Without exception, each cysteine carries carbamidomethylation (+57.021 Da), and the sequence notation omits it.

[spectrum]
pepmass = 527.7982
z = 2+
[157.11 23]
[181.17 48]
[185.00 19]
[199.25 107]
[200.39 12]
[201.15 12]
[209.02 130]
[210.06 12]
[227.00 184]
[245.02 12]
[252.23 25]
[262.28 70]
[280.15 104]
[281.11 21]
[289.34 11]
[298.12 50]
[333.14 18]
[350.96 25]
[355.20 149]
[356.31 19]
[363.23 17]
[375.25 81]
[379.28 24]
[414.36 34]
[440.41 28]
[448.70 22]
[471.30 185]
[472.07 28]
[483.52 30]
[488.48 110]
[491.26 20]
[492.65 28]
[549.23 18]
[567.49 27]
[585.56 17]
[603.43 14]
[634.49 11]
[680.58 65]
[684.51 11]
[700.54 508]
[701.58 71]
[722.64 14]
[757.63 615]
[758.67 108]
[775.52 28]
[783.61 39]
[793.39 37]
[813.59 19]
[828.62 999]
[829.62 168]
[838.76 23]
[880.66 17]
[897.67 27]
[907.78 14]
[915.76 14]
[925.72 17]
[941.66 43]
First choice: [Delta:H(2)C(2)]-ISAGPDLISR
Est. probability: 60%
Alternative assignments: other, probability 40%
Measured neutral mass: 1053.582 Da
Marked peaks:
mz,ion
157.11,y1-H2O
199.25,a2
209.02,b2-H2O
227.00,b2
262.28,y2
280.15,b3-H2O
298.12,b3
350.96,y6^2
355.20,b4
356.31,b4 M+1
375.25,y3
379.28,y7^2
471.30,y4-NH3
488.48,y4
567.49,b6
680.58,b7
700.54,y6
701.58,y6 M+1
757.63,y7
758.67,y7 M+1
775.52,b8-H2O
793.39,b8
828.62,y8
829.62,y8 M+1
897.67,y9-H2O

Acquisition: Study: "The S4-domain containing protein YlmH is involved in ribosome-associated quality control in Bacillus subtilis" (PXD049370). Sampled organism(s): Bacillus subtilis subsp. subtilis str. 168. Sample conditions: strain: 168; material: cells; medium: LB; extract: anti-FLAG affinity pull-down, in-gel tryptic digest. Digestion was done with trypsin. Recorded on Q Exactive Plus. Fragments were measured at unit resolution, so match them within 0.5 m/z.